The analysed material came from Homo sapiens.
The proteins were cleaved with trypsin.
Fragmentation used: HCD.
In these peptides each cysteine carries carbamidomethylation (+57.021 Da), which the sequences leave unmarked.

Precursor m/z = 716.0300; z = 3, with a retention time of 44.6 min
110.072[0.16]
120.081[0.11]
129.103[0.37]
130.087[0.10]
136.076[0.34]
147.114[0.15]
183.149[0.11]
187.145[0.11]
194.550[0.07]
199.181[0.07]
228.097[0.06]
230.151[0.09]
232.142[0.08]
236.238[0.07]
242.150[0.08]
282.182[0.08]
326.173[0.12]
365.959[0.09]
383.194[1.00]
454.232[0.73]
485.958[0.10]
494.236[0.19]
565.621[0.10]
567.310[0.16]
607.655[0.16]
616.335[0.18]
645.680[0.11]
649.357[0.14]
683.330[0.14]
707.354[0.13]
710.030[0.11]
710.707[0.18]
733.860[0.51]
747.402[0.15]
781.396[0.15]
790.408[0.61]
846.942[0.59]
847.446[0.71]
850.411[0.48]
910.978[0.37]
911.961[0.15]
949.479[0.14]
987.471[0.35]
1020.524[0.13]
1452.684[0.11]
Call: [Gln->pyro-Glu]-QTIGALLTKYSHSSMQNGVK - 90%
Formula: C93H152N26O30S; Calculated mass: 2145.0888 Da; Error: -9.6 ppm; Matched intensity: 76%; From protein: Sister chromatid cohesion protein DCC1 (DSCC1, Q9BVC3); Taxon: Homo sapiens; Neutral mass: 2145.068 Da
Identified fragments: 110.072: H immonium | 129.103: y1-H2O | 130.087: y1-NH3 | 136.076: Y immonium | 147.114: y1 | 230.151: internal TK | 242.150: internal IGA | 326.173: b3 | 383.194: b4 | 454.232: b5 | 494.236: y9++ | 567.310: b6 | 607.655: y17+++ | 683.330: y12++ | 710.030: precursor-H2O+++ | 733.860: y13++ | 781.396: y14-H2O++ | 790.408: y14++ | 846.942: y15++ | 847.446: y15++ isotope | 850.411: y8 | 910.978: y17++ | 987.471: y9